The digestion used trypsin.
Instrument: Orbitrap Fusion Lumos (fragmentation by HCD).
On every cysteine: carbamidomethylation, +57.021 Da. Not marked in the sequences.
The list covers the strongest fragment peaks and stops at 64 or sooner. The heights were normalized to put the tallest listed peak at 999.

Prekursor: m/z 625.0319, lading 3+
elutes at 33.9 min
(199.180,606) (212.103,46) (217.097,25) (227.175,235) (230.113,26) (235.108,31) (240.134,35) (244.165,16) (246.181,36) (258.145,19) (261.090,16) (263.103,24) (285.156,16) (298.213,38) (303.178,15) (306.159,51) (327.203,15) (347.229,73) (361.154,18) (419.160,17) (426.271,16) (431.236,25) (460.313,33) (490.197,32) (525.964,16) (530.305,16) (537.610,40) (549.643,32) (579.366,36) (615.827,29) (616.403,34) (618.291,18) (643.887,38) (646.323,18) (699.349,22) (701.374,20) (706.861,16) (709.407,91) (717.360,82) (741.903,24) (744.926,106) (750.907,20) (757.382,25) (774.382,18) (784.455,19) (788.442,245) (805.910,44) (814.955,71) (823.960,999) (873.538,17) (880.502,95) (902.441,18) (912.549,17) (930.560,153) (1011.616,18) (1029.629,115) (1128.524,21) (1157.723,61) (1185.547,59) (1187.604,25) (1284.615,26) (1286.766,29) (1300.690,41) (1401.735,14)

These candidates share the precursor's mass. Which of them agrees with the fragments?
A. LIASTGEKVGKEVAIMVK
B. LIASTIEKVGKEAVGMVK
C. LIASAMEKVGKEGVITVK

LIASAMEKVGKEGVITVK, option C.

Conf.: 0.99
Peak identities:
mz,ion
199.180,a2
212.103,internal ASA-H2O
227.175,b2
230.113,internal ASA
240.134,internal EK-H2O
246.181,y2
258.145,internal EK
261.090,internal ME
298.213,b3
347.229,y3
361.154,internal ASAM
419.160,internal SAME
460.313,y4
525.964,y15 3+
549.643,y16 3+
579.366,y11 2+
616.403,y6
643.887,y12 2+
709.407,y13 2+
744.926,y14 2+
788.442,y15 2+
814.955,y16-H2O 2+
823.960,y16 2+
873.538,y8
880.502,y17 2+
912.549,y9-H2O
930.560,y9
1011.616,y10-H2O
1029.629,y10
1157.723,y11
1286.766,y12